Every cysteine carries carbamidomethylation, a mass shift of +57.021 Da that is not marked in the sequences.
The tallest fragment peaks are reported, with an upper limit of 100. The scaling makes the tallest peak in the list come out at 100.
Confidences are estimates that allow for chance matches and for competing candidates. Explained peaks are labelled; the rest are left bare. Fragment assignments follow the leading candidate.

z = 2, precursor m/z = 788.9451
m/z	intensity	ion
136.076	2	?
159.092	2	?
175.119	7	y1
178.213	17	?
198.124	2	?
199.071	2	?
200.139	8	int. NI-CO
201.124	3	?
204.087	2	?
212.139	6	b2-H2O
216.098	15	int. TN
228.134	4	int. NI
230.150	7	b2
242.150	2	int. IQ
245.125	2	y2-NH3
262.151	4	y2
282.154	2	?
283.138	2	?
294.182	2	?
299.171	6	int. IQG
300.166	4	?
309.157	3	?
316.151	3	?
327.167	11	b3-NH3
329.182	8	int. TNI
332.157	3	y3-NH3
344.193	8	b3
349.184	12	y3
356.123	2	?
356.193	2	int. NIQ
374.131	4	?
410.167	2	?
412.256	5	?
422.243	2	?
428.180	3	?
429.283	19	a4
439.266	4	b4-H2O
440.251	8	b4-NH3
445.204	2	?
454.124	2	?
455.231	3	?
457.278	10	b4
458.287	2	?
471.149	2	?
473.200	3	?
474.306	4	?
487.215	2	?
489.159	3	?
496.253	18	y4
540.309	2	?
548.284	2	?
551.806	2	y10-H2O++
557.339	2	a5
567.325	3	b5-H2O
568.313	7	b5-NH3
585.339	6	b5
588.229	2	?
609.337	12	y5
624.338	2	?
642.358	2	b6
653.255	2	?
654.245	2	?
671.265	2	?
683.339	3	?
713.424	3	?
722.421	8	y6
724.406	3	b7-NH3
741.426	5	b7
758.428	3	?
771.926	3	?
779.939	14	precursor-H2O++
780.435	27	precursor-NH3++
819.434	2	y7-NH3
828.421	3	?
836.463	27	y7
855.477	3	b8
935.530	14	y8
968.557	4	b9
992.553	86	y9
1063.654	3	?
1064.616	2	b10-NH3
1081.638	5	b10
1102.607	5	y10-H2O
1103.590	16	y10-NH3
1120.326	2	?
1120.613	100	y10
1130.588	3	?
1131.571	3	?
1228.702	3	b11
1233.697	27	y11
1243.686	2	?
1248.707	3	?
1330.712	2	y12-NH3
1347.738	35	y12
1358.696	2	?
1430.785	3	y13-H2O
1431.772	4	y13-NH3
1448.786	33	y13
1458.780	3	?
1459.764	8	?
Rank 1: KTNIQGVNLLFSSR
Match confidence: 99%
Lower-ranked matches: none in contention
Theoretical neutral mass: 1575.8733 Da
Share of listed intensity explained: 81%
Bond coverage: 13 of 13
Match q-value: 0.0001
Order not shown by the fragments: none

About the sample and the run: Sample species: Macaca mulatta. The sample: material: depleted plasma; health: cortical injury of primary motor cortex; time: 14 days after injury (before second infusion). Digested with trypsin. Acquisition: HCD on Orbitrap Fusion Lumos.